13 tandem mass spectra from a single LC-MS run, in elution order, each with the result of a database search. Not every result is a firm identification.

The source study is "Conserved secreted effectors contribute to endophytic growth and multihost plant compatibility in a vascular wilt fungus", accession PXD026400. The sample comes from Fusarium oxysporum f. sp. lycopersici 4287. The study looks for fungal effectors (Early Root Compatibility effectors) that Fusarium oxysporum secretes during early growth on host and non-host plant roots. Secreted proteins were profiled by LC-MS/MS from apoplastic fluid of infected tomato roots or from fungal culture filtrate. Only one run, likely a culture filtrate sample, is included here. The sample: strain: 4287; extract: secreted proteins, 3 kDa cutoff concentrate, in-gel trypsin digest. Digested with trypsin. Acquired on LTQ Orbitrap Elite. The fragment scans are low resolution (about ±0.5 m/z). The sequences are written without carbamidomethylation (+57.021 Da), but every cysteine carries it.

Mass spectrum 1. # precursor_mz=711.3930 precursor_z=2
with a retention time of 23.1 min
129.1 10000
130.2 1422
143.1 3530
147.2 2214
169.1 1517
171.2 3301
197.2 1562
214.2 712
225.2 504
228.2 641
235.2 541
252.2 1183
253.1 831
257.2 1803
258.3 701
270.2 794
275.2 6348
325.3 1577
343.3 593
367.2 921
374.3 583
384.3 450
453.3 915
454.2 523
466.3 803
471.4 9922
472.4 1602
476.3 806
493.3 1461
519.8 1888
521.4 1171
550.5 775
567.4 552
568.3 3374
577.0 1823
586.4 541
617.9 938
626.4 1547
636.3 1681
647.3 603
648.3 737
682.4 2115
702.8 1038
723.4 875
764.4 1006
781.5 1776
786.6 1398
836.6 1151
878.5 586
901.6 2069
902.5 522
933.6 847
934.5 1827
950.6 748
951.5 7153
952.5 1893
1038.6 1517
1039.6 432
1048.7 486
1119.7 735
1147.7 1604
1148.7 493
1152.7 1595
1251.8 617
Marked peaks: y(1) 147.2, y(2) 275.2, y(3) 374.3, y(4) 471.4, y(5) 586.4, y(7) 786.6, y(8) 901.6, y(9) 1038.6, y(9)^2 519.8, y(10) 1152.7, y(10)^2 577.0, y(11) 1251.8, y(11)^2 626.4, b(2) 171.2, b(3) 270.2, b(4) 384.3, b(5) 521.4, b(6) 636.3, b(7) 723.4, b(8) 836.6, b(9) 951.5, b(9)^2 476.3, b(10) 1048.7, b(11) 1147.7, y(1)-18 129.1, y(2)-18 257.2, y(4)-18 453.3, y(5)-18 568.3, y(6)-17 682.4, b(3)-18 252.2, b(4)-17 367.2, b(9)-18 933.6, b(9)-17 934.5, a(2) 143.1, a(5) 493.3, a(11) 1119.7, precursor-18^2 702.8, y(4) isotope 472.4, y(8) isotope 902.5, b(9) isotope 952.5, y(9) isotope 1039.6, b(11) isotope 1148.7
Call: AVVNHDSLN[Deamidated]PVKK (confidence 0.99)
Molecular formula: C62H104N18O20 | Calculated mass: 1420.7674 Da | Precursor mass error: +2.8 ppm | Cleavages seen: 11 of 12 | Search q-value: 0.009 | Measured neutral mass: 1420.771 Da

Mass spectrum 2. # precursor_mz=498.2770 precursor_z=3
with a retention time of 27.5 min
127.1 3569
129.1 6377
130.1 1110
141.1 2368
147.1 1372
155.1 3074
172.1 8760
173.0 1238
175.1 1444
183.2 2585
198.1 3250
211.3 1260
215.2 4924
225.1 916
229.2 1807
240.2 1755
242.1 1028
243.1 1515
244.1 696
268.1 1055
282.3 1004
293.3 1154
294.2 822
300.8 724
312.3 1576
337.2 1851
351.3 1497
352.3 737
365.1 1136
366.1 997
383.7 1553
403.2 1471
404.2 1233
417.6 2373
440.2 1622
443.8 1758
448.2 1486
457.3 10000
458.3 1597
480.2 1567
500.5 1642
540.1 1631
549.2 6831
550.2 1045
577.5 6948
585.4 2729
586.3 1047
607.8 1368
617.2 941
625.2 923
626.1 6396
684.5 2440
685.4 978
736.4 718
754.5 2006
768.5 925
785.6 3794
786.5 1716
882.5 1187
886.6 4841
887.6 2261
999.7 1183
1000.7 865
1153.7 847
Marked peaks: y(1) 175.1, y(4) 457.3, y(4)^2 229.2, y(5) 585.4, y(5)^2 293.3, y(6) 684.5, y(7) 785.6, y(8) 886.6, y(8)^2 443.8, y(9) 999.7, y(9)^2 500.5, y(10)^2 549.2, y(11) 1153.7, y(11)^2 577.5, y(12)^2 626.1, b(3) 172.1, b(4) 243.1, y(7)-17 768.5, b(4)-18 225.1, a(4) 215.2, a(5) 312.3, y(4) isotope 458.3, y(5) isotope 586.3, y(6) isotope 685.4, y(7) isotope 786.5, y(8) isotope 887.6, y(9) isotope 1000.7
Call: GGGAPGPLTTVKPGQR (confidence 0.99)
Molecular formula: C64H109N21O20 | Calculated mass: 1491.8158 Da | Precursor mass error: -4.4 ppm | Cleavages seen: 11 of 15 | Measured neutral mass: 1491.809 Da | Termini: one end was not made by the enzyme

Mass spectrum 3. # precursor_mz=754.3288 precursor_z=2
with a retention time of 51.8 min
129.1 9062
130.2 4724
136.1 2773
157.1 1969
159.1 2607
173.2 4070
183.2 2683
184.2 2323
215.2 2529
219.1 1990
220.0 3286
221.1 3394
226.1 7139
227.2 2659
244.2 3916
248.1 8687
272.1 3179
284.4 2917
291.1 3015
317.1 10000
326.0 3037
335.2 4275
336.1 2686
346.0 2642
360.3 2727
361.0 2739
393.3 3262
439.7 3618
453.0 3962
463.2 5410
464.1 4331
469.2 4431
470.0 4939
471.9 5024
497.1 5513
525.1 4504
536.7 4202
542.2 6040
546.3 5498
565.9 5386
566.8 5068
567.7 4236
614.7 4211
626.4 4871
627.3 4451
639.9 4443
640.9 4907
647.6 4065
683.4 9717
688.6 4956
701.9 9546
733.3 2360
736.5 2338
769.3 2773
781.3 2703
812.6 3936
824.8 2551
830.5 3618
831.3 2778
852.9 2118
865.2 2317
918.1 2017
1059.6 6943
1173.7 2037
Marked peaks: y(3) 291.1, y(5) 463.2, y(6) 626.4, y(7) 683.4, y(8) 830.5, y(11) 1059.6, b(2) 248.1, b(3) 335.2, b(3)-18 317.1, a(2) 220.0, imm. Y 136.1
Call: SCSIGTAFGYGDGSK selected as M+1 (confidence 0.99)
Molecular formula: C63H95N17O24S | Calculated mass: 1505.6457 Da | Cleavages seen: 8 of 14 | Measured neutral mass: 1506.643 Da (M+1 peak)

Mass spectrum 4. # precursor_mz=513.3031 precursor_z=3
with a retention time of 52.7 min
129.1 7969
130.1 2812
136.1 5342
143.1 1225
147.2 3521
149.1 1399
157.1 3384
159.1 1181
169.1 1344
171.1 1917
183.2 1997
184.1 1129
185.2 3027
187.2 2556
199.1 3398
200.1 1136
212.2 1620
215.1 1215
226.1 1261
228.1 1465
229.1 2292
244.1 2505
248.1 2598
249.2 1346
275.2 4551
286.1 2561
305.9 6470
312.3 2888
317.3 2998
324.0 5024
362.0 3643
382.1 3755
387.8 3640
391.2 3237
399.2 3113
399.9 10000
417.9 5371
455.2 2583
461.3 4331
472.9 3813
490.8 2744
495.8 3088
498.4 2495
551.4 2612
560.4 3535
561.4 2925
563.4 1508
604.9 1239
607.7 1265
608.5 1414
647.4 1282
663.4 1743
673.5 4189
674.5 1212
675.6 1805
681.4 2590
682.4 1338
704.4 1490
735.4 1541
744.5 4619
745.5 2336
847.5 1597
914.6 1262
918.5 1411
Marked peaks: y(1) 147.2, y(2) 275.2, y(4) 461.3, y(5) 560.4, y(6) 673.5, y(7) 744.5, y(9) 914.6, y(9)^3 305.9, y(11)^2 563.4, b(2) 199.1, b(3) 312.3, b(7) 681.4, y(1)-18 129.1, b(7)-18 663.4, a(2) 171.1, y(6) isotope 674.5, b(7) isotope 682.4, y(7) isotope 745.5
Call: TPLTPNGIALVADKK (confidence 0.99)
Molecular formula: C69H120N18O21 | Calculated mass: 1536.8875 Da | Precursor mass error: -0.0 ppm | Cleavages seen: 11 of 14 | Measured neutral mass: 1536.887 Da | Termini: one end was not made by the enzyme

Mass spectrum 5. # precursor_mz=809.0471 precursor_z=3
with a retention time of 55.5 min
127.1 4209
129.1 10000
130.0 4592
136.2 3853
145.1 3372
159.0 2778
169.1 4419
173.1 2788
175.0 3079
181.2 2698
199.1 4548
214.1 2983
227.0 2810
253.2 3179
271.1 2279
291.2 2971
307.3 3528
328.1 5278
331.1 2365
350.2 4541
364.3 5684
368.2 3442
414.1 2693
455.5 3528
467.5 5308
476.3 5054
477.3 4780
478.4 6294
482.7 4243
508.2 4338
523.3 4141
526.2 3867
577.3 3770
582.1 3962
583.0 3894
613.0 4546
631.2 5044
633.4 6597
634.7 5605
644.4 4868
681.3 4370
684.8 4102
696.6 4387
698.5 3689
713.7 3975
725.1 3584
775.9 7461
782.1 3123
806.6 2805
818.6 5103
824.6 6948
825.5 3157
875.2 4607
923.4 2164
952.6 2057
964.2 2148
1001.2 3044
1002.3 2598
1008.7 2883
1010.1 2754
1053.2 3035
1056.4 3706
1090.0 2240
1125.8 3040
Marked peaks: y(2) 307.3, y(3) 364.3, y(6) 633.4, y(14)^2 775.9, y(15)^2 824.6, y(16)^2 875.2, b(2) 173.1, b(4)^2 159.0, a(2) 145.1, imm. Y 136.2
Call: GDSGSASITPHDQYSSSIGVLGCK selected as M+2 (confidence 0.90)
Molecular formula: C100H159N29O39S | Calculated mass: 2422.1071 Da | Cleavages seen: 8 of 23 | Measured neutral mass: 2424.119 Da (M+2 peak)

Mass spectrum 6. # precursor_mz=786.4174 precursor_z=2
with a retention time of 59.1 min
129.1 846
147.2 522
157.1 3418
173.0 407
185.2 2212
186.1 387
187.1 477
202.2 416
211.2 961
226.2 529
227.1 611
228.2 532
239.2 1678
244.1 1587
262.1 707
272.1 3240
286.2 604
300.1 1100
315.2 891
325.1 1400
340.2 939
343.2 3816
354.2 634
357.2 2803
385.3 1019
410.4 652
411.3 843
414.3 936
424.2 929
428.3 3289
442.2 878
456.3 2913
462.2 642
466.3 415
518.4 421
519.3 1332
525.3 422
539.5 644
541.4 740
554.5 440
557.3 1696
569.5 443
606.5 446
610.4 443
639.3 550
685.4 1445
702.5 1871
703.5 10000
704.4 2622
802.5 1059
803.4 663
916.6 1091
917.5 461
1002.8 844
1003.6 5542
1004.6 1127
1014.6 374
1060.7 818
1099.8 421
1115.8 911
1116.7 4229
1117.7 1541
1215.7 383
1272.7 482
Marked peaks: y(1) 147.2, y(4) 462.2, y(5) 519.3, y(6) 606.5, y(7) 703.5, y(8) 802.5, y(9) 916.6, y(10) 1003.6, y(11) 1116.7, y(12) 1215.7, y(13) 1272.7, b(2) 185.2, b(3) 300.1, b(4) 357.2, b(5) 456.3, b(6) 569.5, y(1)-18 129.1, y(2)-18 244.1, y(3)-18 343.2, b(4)-17 340.2, a(2) 157.1, a(3) 272.1, a(5) 428.3, a(6) 541.4, y(7)-18 or y(14)-18^2 685.4, y(7) isotope 704.4, y(8) isotope 803.4, y(9) isotope 917.5, y(10) isotope 1004.6, y(11) isotope 1117.7
Call: ALDGVISNVPSGTVN[Deamidated]K (confidence 0.98)
Molecular formula: C67H114N18O25 | Calculated mass: 1570.8203 Da | Precursor mass error: -0.0 ppm | Cleavages seen: 12 of 15 | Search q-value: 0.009 | Measured neutral mass: 1570.820 Da

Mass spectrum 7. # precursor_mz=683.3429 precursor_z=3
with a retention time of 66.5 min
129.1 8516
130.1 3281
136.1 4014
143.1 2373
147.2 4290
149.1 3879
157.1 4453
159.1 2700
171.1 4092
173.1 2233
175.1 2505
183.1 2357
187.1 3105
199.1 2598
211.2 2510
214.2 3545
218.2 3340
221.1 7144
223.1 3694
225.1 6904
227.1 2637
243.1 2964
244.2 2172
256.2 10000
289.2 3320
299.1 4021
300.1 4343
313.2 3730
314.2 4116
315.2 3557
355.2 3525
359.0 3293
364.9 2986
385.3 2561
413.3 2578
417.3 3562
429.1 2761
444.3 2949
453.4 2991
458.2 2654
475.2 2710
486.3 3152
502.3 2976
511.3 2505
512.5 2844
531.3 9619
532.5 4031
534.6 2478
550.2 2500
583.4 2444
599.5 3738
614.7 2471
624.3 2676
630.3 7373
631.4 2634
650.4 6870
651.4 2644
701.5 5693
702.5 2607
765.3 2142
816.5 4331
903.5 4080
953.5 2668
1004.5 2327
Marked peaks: y(1) 147.2, y(2) 218.2, y(3) 289.2, y(4) 417.3, y(5) 531.3, y(6) 630.3, y(7) 701.5, y(8) 816.5, y(9) 903.5, y(10) 1004.5, y(13)^2 624.3, b(2) 157.1, b(3) 256.2, b(4) 355.2, b(10)^2 458.2, b(6)-17 583.4, a(2) or y(1)-18 129.1, y(5) isotope 532.5, y(6) isotope 631.4, y(7) isotope 702.5
Call: GVVVNMSLGGETSDAVNQAAK selected as M+1 (confidence 0.90); GVVVN[Deamidated]MSLGGETSDAVNQAAK (confidence 0.05)
Either deamidation, or the instrument picked a heavier isotope.
Molecular formula: C84H143N25O32S | Calculated mass: 2046.0052 Da | Cleavages seen: 15 of 20 | Measured neutral mass: 2047.007 Da (M+1 peak)

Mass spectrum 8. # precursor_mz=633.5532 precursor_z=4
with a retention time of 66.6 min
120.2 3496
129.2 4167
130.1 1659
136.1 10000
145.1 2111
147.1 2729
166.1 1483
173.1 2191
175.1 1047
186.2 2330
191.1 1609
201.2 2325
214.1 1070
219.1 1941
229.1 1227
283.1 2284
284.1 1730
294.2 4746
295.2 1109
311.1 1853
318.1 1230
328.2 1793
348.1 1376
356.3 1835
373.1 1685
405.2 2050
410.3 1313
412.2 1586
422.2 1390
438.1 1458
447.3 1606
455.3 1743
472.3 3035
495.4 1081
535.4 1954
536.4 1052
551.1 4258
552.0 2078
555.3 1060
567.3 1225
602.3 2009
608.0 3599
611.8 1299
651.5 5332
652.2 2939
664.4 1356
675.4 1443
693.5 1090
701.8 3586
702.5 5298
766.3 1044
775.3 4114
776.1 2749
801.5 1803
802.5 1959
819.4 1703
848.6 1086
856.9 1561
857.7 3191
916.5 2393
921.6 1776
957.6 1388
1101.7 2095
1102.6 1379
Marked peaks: y(1) 147.1, y(2) 294.2, y(3) 422.2, y(4) 535.4, y(5) 664.4, y(6) 801.5, y(7) 916.5, y(9) 1101.7, y(10)^2 608.0, y(11)^2 651.5, y(12)^2 701.8, y(13)^2 775.3, y(15)^2 921.6, b(2) 145.1, b(4) 373.1, b(5) 472.3, b(8) 819.4, y(1)-18 129.2, y(14)^2 or b(16)-18^2 856.9, imm. F 120.2, imm. Y 136.1, y(9) isotope 1102.6
Call: SGNNVM[Oxidation]AEYFTSLGKN[Deamidated]HELQFK (confidence 0.95)
Molecular formula: C111H167N29O37S | Calculated mass: 2530.1798 Da | Precursor mass error: +1.5 ppm | Cleavages seen: 17 of 21 | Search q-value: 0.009 | Measured neutral mass: 2530.184 Da

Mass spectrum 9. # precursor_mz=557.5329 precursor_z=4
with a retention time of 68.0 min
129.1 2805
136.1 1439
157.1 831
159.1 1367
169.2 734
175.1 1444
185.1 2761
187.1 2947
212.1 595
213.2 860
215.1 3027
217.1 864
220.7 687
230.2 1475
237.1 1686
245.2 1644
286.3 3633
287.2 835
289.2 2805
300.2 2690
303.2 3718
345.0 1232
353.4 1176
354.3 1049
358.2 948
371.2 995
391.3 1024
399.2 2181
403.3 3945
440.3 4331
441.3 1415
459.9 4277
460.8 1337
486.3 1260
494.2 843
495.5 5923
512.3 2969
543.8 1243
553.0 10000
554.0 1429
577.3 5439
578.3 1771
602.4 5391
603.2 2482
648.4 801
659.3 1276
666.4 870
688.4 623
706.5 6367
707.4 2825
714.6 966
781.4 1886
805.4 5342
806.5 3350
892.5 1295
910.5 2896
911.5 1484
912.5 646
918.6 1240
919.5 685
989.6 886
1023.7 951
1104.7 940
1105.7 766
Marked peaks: y(1) 175.1, y(3) 303.2, y(4) 440.3, y(4)^2 220.7, y(5) 577.3, y(6) 706.5, y(7) 805.4, y(7)^2 403.3, y(8) 918.6, y(8)^2 459.9, y(9) 989.6, y(9)^2 495.5, y(11)^2 602.4, b(2) 230.2, b(4) 494.2, b(7) 781.4, b(7)^2 391.3, b(8) 910.5, b(9) 1023.7, b(9)^2 512.3, y(6)-18 688.4, y(13)-18^2 714.6, b(2)-18 212.1, b(2)-17 213.2, b(6)-18 648.4, b(8)-18 892.5, y(5)^2 or b(5)-18^2 289.2, b(6) or y(18)^3 666.4, imm. Y 136.1, y(4) isotope 441.3, y(6) isotope 707.4, y(7) isotope 806.5, b(8) isotope 911.5, y(8) isotope 919.5
Call: TKTYTADEIVDALVEHHGAR selected as M+1 (confidence 0.99)
Molecular formula: C96H152N28O33 | Calculated mass: 2225.1077 Da | Cleavages seen: 13 of 19 | Measured neutral mass: 2226.102 Da (M+1 peak)

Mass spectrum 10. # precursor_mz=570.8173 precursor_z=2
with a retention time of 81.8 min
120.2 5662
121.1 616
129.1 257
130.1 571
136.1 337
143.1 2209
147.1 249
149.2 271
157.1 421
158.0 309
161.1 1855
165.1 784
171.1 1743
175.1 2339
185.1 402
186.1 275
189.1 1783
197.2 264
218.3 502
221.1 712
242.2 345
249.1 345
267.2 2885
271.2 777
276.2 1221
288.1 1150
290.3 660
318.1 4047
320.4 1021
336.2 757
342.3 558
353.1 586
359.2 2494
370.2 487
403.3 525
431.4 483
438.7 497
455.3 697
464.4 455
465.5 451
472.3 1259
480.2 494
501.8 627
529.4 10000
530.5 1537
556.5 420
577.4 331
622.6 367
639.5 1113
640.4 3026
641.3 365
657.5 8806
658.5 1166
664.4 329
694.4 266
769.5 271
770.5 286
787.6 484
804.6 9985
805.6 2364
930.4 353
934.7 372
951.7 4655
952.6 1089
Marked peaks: y(1) 175.1, y(2) 288.1, y(3) 359.2, y(4) 472.3, y(5) 529.4, y(6) 657.5, y(7) 804.6, y(8) 951.7, b(2) 189.1, b(3) 336.2, y(1)-18 157.1, y(2)-17 271.2, y(3)-17 342.3, b(2)-18 171.1, b(3)-18 318.1, a(2) 161.1, imm. F 120.2, y(5) isotope 530.5, y(6) isotope 658.5, y(7) isotope 805.6, y(8) isotope 952.6
Call: STFFQGLALR selected as M+1 (confidence 0.99)
Molecular formula: C53H82N14O14 | Calculated mass: 1138.6135 Da | Cleavages seen: 8 of 9 | Measured neutral mass: 1139.620 Da (M+1 peak)

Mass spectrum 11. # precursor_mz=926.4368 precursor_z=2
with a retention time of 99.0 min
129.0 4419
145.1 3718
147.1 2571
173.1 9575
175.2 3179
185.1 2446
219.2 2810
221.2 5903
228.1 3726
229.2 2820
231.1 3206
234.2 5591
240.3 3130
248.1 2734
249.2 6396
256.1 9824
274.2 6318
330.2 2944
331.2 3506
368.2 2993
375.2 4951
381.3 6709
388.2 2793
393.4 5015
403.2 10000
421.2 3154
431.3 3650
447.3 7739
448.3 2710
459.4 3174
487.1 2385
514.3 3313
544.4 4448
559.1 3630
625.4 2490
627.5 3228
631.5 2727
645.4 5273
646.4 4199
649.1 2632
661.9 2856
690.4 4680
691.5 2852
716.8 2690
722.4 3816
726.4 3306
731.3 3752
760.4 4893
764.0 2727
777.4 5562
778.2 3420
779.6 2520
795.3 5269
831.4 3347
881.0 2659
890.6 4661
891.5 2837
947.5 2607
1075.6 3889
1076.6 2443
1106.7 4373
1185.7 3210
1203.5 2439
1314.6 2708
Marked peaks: y(1) 147.1, y(2) 234.2, y(3) 381.3, y(4) 544.4, y(5) 645.4, y(6) 760.4, y(8) 1075.6, y(9) 1203.5, b(2) 173.1, b(3) 274.2, b(4) 421.2, y(10)-17 1314.6, b(3)-18 256.1, b(4)-18 403.2, a(2) 145.1, y(8) isotope 1076.6
Call: TATFVQQEWDTYFSK selected as M+1 (confidence 0.98)
Molecular formula: C86H119N19O27 | Calculated mass: 1849.8523 Da | Cleavages seen: 11 of 14 | Measured neutral mass: 1850.859 Da (M+1 peak)

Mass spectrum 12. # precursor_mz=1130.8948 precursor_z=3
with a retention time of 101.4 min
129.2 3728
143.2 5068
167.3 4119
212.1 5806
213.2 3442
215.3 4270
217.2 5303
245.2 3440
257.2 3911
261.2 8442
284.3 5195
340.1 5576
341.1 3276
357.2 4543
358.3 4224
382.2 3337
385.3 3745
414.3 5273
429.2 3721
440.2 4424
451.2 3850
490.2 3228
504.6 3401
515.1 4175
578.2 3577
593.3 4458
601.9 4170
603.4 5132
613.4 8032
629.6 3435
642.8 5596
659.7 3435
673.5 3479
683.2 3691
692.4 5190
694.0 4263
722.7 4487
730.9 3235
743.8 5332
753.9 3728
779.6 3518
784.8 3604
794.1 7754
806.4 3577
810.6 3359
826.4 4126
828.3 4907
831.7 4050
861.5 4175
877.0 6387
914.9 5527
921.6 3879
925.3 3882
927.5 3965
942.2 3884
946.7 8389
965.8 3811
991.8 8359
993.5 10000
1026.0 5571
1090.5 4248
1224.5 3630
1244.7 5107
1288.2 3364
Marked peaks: no assignments
Call: unassigned
Measured neutral mass: 3389.663 Da

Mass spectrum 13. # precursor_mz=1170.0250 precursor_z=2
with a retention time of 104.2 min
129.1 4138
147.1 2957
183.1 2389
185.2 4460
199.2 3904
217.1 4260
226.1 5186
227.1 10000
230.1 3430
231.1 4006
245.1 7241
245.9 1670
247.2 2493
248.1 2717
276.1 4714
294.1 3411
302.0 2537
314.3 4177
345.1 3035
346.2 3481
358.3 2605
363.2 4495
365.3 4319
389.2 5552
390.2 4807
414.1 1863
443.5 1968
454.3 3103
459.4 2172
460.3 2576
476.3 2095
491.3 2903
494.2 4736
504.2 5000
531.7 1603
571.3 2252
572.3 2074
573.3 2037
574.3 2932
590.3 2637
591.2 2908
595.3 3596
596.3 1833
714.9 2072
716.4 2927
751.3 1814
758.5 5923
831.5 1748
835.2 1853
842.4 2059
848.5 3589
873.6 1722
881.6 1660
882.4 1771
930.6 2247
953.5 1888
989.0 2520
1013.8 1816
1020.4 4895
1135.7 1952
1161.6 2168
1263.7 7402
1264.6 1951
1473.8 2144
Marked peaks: y(1) 147.1, y(2) 294.1, y(3) 365.3, y(4) 494.2, y(5) 595.3, y(6) 758.5, y(7) 873.6, y(8) 1020.4, y(9) 1135.7, y(11) 1263.7, y(13) 1473.8, y(17)^2 989.0, b(2) 276.1, b(3) 363.2, b(4) 460.3, b(6) 751.3, y(1)-18 129.1, y(4)-18 476.3, b(3)-18 345.1, b(3)-17 346.2, b(5)-17 571.3, b(7)-18 848.5, a(2) 248.1, y(5) isotope 596.3, y(11) isotope 1264.6
Call: QFSPQYN[Deamidated]PLGADFDYTEAFK (confidence 0.65); QFSPQ[Deamidated]YNPLGADFDYTEAFK (confidence 0.25); QFSPQYNPLGADFDYTEAFK selected as M+1 (confidence 0.10)
Measured neutral mass: 2338.035 Da